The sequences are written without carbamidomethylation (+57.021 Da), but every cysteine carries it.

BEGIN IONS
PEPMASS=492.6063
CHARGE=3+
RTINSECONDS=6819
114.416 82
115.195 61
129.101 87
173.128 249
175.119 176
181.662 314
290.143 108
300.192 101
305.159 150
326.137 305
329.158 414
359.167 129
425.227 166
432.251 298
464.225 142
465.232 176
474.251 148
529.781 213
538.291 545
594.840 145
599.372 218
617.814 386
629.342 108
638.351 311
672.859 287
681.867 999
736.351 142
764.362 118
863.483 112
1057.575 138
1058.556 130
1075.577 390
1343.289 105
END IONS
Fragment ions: none made
Best match: not identified

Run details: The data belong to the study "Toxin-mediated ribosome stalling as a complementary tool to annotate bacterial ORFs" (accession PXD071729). Taxonomy: Mycobacterium tuberculosis H37Rv. Proteins were digested with trypsin. The mass spectrometer used for acquisition was Orbitrap Eclipse.